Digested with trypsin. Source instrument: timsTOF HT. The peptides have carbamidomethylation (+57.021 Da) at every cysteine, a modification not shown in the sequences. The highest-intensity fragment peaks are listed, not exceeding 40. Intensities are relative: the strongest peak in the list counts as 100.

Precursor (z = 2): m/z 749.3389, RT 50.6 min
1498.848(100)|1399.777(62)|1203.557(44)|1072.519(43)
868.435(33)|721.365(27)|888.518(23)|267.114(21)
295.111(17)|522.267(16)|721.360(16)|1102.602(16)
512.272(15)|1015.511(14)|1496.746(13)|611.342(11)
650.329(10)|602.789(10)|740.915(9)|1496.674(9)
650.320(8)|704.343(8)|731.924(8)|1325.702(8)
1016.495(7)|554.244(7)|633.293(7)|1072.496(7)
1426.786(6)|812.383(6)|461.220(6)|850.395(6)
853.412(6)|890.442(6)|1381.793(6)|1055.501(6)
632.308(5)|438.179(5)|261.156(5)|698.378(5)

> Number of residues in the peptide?
Residues: 12.

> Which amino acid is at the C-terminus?
Lysine, K.

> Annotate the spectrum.
1203.557 y10
1072.519 y9
868.435 y7
721.365 y6
267.114 a2
295.111 b2
522.267 y4
1015.511 y8
650.329 y5
704.343 y6-NH3
633.293 y5-NH3
1055.501 y9-NH3
261.156 y2

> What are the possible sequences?
YMMGFFAQNFNK (prob. 0.99)
Probable co-eluting peptide: VPTVDVSVVDLTVR (2+), giving b5 512.272, b6 611.342, b7 698.378, y8 888.518, y13 1399.777